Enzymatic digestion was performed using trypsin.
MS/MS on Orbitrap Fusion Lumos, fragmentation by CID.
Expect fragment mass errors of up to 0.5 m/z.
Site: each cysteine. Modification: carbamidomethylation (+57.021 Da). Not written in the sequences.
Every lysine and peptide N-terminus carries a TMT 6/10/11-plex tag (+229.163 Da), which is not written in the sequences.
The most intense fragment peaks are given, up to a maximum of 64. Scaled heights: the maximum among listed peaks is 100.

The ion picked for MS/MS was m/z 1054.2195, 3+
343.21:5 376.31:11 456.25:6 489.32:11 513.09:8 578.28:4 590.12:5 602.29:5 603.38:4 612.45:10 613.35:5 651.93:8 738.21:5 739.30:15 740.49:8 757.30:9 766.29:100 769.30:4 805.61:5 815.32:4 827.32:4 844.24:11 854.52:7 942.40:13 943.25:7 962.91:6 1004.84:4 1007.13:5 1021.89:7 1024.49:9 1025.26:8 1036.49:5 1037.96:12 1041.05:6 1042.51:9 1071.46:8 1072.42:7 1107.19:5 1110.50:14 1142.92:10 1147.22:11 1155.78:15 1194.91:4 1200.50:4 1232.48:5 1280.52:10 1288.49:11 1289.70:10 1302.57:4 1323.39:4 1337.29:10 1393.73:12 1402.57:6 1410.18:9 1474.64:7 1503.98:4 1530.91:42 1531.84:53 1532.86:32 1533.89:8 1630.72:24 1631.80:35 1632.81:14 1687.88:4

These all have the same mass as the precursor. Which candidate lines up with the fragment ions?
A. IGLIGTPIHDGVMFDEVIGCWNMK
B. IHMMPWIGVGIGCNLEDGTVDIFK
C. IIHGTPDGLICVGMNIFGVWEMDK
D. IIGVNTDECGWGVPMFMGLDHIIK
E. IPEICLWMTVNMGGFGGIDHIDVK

The peptide is IIGVNTDECGWGVPMFMGLDHIIK (D). How many b and y ions match? 10 for A, 7 for B, 6 for C, 28 for D and 4 for E.

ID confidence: 99%
Ions assigned:
766.29 b12++
1531.84 b12+
1530.91 y11+
1532.86 b12+ 13C
1630.72 b13+
739.30 y4+
1155.78 y8+
1110.50 y17++
942.40 b7+
1288.49 b10+
376.31 y1+
844.24 y13++
489.32 y2+
1280.52 b21++
612.45 b4+
1024.49 y7+
757.30 b12-H2O++
1410.18 y23++
1071.46 b8+
651.93 y9++
740.49 y4+ 13C
1072.42 b8+ 13C
854.52 y5+
1474.64 b11+
943.25 b7+ 13C
456.25 b2+
602.29 y3+
1036.49 y16-H2O++
343.21 b1+
613.35 b4+ 13C
1302.57 y9+
578.28 y8++
827.32 b6+
815.32 y12++